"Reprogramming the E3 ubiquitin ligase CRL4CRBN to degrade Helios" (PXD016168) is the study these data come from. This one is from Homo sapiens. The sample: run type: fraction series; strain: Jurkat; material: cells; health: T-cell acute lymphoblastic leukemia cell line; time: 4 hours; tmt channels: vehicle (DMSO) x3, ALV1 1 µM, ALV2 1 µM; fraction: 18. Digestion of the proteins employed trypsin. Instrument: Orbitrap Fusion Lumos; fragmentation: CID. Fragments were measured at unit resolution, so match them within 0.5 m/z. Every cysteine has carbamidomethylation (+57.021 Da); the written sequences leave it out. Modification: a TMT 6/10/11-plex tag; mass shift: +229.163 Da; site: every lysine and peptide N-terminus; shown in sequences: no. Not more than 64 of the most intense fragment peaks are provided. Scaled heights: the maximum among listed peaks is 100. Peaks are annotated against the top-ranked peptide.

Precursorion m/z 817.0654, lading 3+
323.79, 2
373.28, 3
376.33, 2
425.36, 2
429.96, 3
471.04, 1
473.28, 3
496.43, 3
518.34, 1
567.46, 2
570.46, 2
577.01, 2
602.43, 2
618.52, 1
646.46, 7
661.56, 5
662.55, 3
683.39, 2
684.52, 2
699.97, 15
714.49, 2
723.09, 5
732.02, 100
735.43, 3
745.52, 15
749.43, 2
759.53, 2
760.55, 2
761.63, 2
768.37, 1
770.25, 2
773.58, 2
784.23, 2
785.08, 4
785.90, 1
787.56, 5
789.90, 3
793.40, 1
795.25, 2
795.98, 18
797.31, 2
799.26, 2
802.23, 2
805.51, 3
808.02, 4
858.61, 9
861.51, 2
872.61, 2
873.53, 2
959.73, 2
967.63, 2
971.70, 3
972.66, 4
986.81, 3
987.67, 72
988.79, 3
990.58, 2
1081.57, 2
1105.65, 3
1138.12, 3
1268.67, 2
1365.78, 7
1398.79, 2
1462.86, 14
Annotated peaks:
| m/z | ion |
|---|---|
| 425.36 | y3 |
| 496.43 | y4 |
| 518.34 | b2 |
| 567.46 | y5 |
| 646.46 | b3 |
| 683.39 | y11++ |
| 714.49 | y6 |
| 723.09 | y12-H2O++ |
| 732.02 | y12++ |
| 745.52 | b4 |
| 787.56 | y13-H2O++ |
| 795.98 | y13++ |
| 858.61 | b5 |
| 972.66 | y8-H2O |
| 987.67 | b6 |
| 988.79 | b6 13C |
| 990.58 | y8 |
| 1081.57 | b16++ |
| 1105.65 | y9 |
| 1138.12 | b17++ |
| 1268.67 | y10 |
| 1365.78 | y11 |
| 1462.86 | y12 |
Top candidate: CQQVLEPPYDEM[+15.9949]FAAHLR
Confidence: 0.99
PTMs: oxidation on M12
Elemental formula: C105[13C]4H166N27[15N]O32S2
Calculated monoisotopic mass: 2448.1769 Da
Precursor mass error: -1.0 ppm
Intensity explained: 73%
Bonds covered: 15 of 17
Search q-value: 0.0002
Species: Homo sapiens
Observed mass: 2448.174 Da
Order not shown by the fragments: C1-Q2, E11-M12